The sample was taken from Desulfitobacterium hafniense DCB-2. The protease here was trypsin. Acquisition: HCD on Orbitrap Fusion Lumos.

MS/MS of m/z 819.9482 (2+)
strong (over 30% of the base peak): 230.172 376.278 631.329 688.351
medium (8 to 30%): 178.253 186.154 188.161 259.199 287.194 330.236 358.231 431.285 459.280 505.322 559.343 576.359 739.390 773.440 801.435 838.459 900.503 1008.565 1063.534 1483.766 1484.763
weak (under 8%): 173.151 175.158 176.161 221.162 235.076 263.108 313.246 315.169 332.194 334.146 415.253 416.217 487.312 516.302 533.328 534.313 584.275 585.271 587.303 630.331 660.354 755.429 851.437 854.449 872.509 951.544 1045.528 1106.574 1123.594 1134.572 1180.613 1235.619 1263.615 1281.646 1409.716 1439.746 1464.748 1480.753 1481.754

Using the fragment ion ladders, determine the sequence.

The precursor, m/z 819.9482 with charge state 2+, has neutral mass 1637.882 Da.

y ladder as read from the C-terminus, with water plus a proton (19.018) as the base:
y1 376.278: +357.260 = K(+229.16)
y2 505.322: +129.044 = E
y3 576.359: +71.037 = A
y4 739.390: +163.031 = M(+31.99)
y5 838.459: +99.069 = V
y6 951.544: +113.085 = L/I
y7 1008.565: +57.021 = G
y8 1123.594: +115.029 = D
y9 1180.613: +57.019 = G
From the end of the y ladder to the whole peptide (MH+): 458.28 = a gap that may be Q + T, after taking off the terminal +229.16 (this step gives no order)

b series read N-terminus first; origin at a proton (1.007):
b1 287.194: +286.187 = G with the terminal +229.16
b2 358.231: +71.037 = A
b3 459.280: +101.049 = T
b4 516.302: +57.022 = G
b5 631.329: +115.027 = D
b6 688.351: +57.022 = G
b7 801.435: +113.084 = L/I
b8 900.503: +99.068 = V
b9 1063.534: +163.031 = M(+31.99)
b10 1134.572: +71.038 = A
b11 1263.615: +129.043 = E
Subtracting water and the last b ion from MH+: 357.26 = K(+229.16)

Match: (+229.16)-GATGDGIVM(+31.99)AEK(+229.16), calculated mass 1637.870 Da. Caveat: nothing in these steps tells L from I.

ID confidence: very likely
Assignments:
mz,ion
376.278,y1
505.322,y2
576.359,y3
739.390,y4
838.459,y5
951.544,y6
1008.565,y7
1123.594,y8
1180.613,y9
287.194,b1
358.231,b2
459.280,b3
516.302,b4
631.329,b5
688.351,b6
801.435,b7
900.503,b8
1063.534,b9
1134.572,b10
1263.615,b11
487.312,y2-H2O
1106.574,y8-NH3
1045.528,b9-H2O
259.199,a1
330.236,a2
431.285,a3
660.354,a6
773.440,a7
872.509,a8
1235.619,a11
235.076,internal M(+31.99)A
263.108,internal VM(+31.99)
334.146,internal VM(+31.99)A
230.172,tag ion